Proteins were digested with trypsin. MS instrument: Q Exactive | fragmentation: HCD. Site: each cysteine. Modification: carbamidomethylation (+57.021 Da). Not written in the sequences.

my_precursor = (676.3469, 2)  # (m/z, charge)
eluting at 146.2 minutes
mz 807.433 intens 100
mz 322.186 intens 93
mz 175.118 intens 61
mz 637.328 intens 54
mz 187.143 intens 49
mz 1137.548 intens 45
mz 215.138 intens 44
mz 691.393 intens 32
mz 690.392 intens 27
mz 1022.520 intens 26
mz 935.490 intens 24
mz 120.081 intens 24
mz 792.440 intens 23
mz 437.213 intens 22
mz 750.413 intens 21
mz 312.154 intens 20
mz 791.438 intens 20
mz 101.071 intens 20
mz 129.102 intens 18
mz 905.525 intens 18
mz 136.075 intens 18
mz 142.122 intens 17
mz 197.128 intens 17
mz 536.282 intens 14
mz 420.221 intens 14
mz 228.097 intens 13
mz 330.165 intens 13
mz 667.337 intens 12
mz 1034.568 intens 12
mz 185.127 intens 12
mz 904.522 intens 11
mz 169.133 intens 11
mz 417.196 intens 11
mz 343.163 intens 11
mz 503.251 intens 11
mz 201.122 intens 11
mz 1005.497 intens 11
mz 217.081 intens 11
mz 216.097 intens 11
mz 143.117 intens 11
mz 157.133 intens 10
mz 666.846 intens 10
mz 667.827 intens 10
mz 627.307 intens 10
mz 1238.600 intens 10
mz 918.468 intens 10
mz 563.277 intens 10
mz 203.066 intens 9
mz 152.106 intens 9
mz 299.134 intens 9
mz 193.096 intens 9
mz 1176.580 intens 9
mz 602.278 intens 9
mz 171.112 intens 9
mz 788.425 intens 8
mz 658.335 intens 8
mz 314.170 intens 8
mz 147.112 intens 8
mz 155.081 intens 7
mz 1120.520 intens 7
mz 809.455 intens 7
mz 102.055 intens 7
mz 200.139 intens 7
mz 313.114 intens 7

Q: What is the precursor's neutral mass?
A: With 1.00728 as the proton mass, (m/z − 1.00728) × 2 = 1350.679 Da.

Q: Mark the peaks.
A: 175.118 = y1 +R, 322.186 = y2 +F, 437.213 = y3 +D, 536.282 = y4 +V, 637.328 = y5 +T, 750.413 = y6 +L, 807.433 = y7 +G, 935.490 = y8 +Q, 1022.520 = y9 +S, 1137.548 = y10 +D, 1238.600 = y11 +T, 215.138 = b2 +LT, 330.165 = b3 +D, 417.196 = b4 +S, 602.278 = b6 +QG, 918.468 = y8-NH3, 1005.497 = y9-NH3, 503.251 = y9-NH3++, 1120.520 = y10-NH3, 197.128 = b2-H2O, 312.154 = b3-H2O, 187.143 = a2, 667.337 = parent-H2O++, 667.827 = parent-NH3++, 143.117 = internal GL-CO, 171.112 = internal GL, 201.122 = internal TV, 203.066 = internal DS, 216.097 = internal SQ, 217.081 = internal TD, 101.071 = immonium Q, 120.081 = immonium F

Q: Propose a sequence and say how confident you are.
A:
1) LTDSQGLTVDFR (confidence 99%)

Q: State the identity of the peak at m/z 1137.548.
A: m/z 1137.548 is y10: the last 10 residues (DSQGLTVDFR), charge 1+.

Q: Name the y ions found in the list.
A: y1, y2, y3, y4, y5, y6, y7, y8, y9, y10 and y11.

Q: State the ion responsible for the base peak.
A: m/z 807.433 is identified as y7, representing the last 7 residues (GLTVDFR), charge 1+.

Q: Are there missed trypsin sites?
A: None.